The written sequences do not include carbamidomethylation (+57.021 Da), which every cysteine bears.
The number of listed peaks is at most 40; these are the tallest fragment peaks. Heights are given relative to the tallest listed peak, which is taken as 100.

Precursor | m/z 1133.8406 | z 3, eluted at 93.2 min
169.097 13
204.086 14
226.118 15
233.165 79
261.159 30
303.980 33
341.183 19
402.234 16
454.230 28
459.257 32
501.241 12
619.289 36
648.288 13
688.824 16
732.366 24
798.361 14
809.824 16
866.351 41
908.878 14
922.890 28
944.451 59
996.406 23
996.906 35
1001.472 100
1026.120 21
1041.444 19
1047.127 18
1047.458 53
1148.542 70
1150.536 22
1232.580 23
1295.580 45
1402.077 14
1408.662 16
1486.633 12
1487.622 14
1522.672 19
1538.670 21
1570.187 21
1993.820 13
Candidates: {"LFPAGLDQTDMHGDSEYNIM(ox)FGPDICGPGTK": 0.90}
Modified residues: oxidation on M20 | Molecular formula: C147H219N37O50S3 | Theoretical neutral mass: 3398.4894 Da | Precursor error: +3.1 ppm | Matched intensity: 61% | Bonds covered: 10 of 30 | Protein: Calreticulin (CALR, P52193) | Location: 112-142 | Organism: Bos taurus | Measured neutral mass: 3398.500 Da | Order taken from the database: L1-F2, P3-N18, P23-D24, P28-K31
Interpreted peaks:
169.097 13 PA internal
204.086 14 unassigned
226.118 15 PAG internal
233.165 79 a2
261.159 30 b2
303.980 33 unassigned
341.183 19 unassigned
402.234 16 y4
454.230 28 PAGLD internal
459.257 32 y5
501.241 12 y10^2
619.289 36 y6
648.288 13 y12^2
688.824 16 unassigned
732.366 24 y7
798.361 14 unassigned
809.824 16 unassigned
866.351 41 unassigned
908.878 14 unassigned
922.890 28 unassigned
944.451 59 y9
996.406 23 unassigned
996.906 35 unassigned
1001.472 100 y10
1026.120 21 unassigned
1041.444 19 unassigned
1047.127 18 y29^3
1047.458 53 y29^3 13C
1148.542 70 y11
1150.536 22 unassigned
1232.580 23 unassigned
1295.580 45 y12
1402.077 14 unassigned
1408.662 16 y13
1486.633 12 unassigned
1487.622 14 unassigned
1522.672 19 unassigned
1538.670 21 unassigned
1570.187 21 y29^2
1993.820 13 unassigned

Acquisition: Sampled organism(s): Bos taurus. The sample: material: testes parenchyma. Digestion: trypsin. Data were collected with HCD fragmentation on Q Exactive.